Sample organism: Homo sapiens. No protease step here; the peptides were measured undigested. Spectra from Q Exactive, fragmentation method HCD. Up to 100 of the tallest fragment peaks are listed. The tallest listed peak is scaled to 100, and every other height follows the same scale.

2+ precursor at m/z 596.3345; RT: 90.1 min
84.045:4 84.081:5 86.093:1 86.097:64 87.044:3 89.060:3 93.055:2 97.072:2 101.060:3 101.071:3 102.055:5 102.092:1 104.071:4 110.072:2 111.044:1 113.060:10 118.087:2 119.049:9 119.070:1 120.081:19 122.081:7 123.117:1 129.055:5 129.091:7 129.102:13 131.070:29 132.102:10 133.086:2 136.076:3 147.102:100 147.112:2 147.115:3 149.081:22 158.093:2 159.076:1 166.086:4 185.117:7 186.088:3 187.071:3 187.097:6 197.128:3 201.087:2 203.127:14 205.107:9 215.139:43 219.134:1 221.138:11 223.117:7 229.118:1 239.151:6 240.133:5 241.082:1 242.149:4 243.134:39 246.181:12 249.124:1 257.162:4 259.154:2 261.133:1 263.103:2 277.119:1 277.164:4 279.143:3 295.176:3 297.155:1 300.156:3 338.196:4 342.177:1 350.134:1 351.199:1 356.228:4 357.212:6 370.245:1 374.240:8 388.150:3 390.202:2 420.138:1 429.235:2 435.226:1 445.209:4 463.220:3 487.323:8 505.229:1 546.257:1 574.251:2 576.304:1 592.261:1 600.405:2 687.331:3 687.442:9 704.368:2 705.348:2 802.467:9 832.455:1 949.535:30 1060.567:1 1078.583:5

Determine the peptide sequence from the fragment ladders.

With m/z 596.3345 and charge 2+, the precursor has a neutral mass of 1190.654 Da.

y ladder (C-terminus first), start = water + proton (19.018):
y1 118.087: +99.069 = V
y2 246.181: +128.094 = K
y3 374.240: +128.059 = Q
y4 487.323: +113.083 = L/I
y5 600.405: +113.082 = L/I
y6 687.442: +87.037 = S
y7 802.467: +115.025 = D
y8 949.535: +147.068 = F
y9 1078.583: +129.048 = E
Last y -> MH+ (whole peptide): 113.08 = L/I

b ions read from the N-terminal end; the starting point is a proton (1.007):
b2 243.134: +242.127 = a mass that would fit E + L/I, or K + N
b3 390.202: +147.068 = F
b4 505.229: +115.027 = D
b5 592.261: +87.032 = S
b6 705.348: +113.087 = L/I

Calculated mass 1190.655 Da; matched peptide LEFDSIIQKV. The steps do not tell L from I, so the letters chosen there are not shown by the ladders.

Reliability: 0.99
Fragment assignments:
86.097: Imm-L/I
215.139: a(2)
243.134: b(2)
949.535: y(8)
120.081: Imm-F
246.181: y(2)
802.467: y(7)
687.442: y(6)
374.240: y(3)
487.323: y(4)
357.212: y(3)-NH3
102.055: Imm-E
1078.583: y(9)
84.081: Imm-K-NH3
84.045: Imm-E-H2O
356.228: y(3)-H2O
463.220: FDSI internal
101.071: Imm-Q
687.331: b(6)-H2O
574.251: b(5)-H2O
600.405: y(5)
705.348: b(6)
390.202: b(3)
118.087: y(1)
429.235: DSII internal
350.134: FDS internal
592.261: b(5)
370.245: IQK internal
505.229: b(4)
1060.567: y(9)-H2O